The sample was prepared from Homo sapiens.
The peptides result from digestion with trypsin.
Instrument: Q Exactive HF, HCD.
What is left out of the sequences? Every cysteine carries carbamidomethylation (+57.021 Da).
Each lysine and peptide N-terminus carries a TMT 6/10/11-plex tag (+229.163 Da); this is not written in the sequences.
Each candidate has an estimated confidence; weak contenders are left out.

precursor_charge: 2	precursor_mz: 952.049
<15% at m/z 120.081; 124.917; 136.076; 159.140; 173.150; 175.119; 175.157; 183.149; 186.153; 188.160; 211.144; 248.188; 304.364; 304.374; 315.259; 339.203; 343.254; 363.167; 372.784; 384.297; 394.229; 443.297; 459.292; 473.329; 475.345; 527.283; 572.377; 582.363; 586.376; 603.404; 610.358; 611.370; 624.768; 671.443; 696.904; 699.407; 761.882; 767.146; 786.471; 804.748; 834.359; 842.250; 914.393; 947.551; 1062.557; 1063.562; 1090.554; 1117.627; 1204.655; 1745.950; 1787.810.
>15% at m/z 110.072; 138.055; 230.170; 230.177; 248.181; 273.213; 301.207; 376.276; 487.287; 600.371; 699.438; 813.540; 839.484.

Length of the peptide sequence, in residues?
13 residues in total.

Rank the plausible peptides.
AWLVSSGCPLQVK, almost certain

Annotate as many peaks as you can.
whole tag (230.170), b1 (301.207), b2 (487.287), b3 (600.371), y1 (376.276), b4 (699.438), y5 (813.540), a1 (273.213), int PLQ (339.203), a2 (459.292), y3 (603.404), b5 (786.471), y2 (475.345), a3 (572.377), int PL (211.144), y9 (1204.655), b8 (1090.554), int PL-CO (183.149), y3-NH3 (586.376), a8+i (1063.562), y8 (1117.627), a8 (1062.557), b3-H2O (582.363), a4 (671.443)

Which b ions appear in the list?
b1, b2, b3, b4, b5 and b8.

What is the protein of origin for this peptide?
SURP and G-patch domain-containing protein 2 (SUGP2, Q8IX01), residues 533 to 545.